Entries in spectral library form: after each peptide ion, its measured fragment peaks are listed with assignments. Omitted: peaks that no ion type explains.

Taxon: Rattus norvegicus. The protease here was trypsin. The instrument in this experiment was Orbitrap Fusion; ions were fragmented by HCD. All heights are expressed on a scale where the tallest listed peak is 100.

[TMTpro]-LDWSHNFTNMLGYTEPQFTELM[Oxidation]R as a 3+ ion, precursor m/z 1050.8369
120.081 4 F immonium
136.076 4 Y immonium
175.119 10 y1
216.098 4 int. TN
226.119 10 int. PQ
234.124 5 int. NF-CO
252.109 9 int. HN
258.156 3 y2-CH4SO
262.118 5 int. NF
305.214 7 cleaved tag
339.141 3 int. SHN
345.156 3 int. NFT-H2O
347.138 4 int. TNM
363.166 4 int. NFT
371.240 8 y3-CH4SO
373.187 5 int. PQF
418.298 12 b1
435.239 4 y3
463.246 19 b5-H2O^2
472.251 32 b5^2
474.235 3 int. PQFT
520.267 5 b6-H2O^2
529.273 100 b6^2
533.325 44 b2
593.801 4 b7-H2O^2
601.331 7 y5-CH4SO
602.807 41 b7^2
603.279 3 int. PQFTE
644.325 34 b8-H2O^2
653.330 12 b8^2
665.328 6 y5
691.408 5 a3
701.346 26 b9-H2O^2
701.844 31 b9-NH3^2
710.352 56 b9^2
716.361 3 int. PQFTEL
719.404 16 b3
748.398 8 y6-CH4SO
766.867 3 b10-H2O^2
767.362 8 b10-NH3^2
775.872 25 b10^2
778.442 5 a4
788.426 13 b4-H2O
806.436 48 b4
812.396 4 y6
823.901 3 b11-NH3^2
832.414 4 b11^2
832.914 5 b11^2 iso1
852.411 4 b12-NH3^2
860.925 8 b12^2
876.458 3 y7-CH4SO
915.500 4 a5
925.482 3 b5-H2O
943.494 14 b5
973.509 62 y8-CH4SO
1037.508 12 y8
1057.538 5 b6
1102.553 10 y9-CH4SO
1203.599 15 y10-CH4SO
1267.595 3 y10
1366.661 8 y11-CH4SO
1423.683 24 y12-CH4SO
1487.682 6 y12
1536.768 8 y13-CH4SO
1781.841 3 y15-CH4SO
1883.893 3 b13
Probability: 0.99

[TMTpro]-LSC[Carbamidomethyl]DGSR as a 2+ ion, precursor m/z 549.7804
157.109 1 y1-H2O
158.092 10 y1-NH3
175.119 25 y1
245.124 5 y2-NH3
248.070 3 int. SC[Carbamidomethyl]
262.151 2 y2
276.065 2 int. C[Carbamidomethyl]D
301.162 4 y3-H2O
302.146 6 y3-NH3
305.214 5 cleaved tag
319.172 100 y3
333.086 2 int. C[Carbamidomethyl]DG
363.096 3 int. SC[Carbamidomethyl]D
390.304 4 a1
416.188 2 y4-H2O
417.173 3 y4-NH3
418.298 12 b1
420.118 2 int. SC[Carbamidomethyl]DG
434.199 4 y4
487.320 1 b2-H2O
505.330 6 b2
540.775 2 prec-H2O^2
594.230 2 y5
663.252 1 y6-H2O
664.235 3 y6-NH3
665.360 2 b3
681.262 5 y6
780.387 12 b4
837.409 4 b5
Probability: 0.99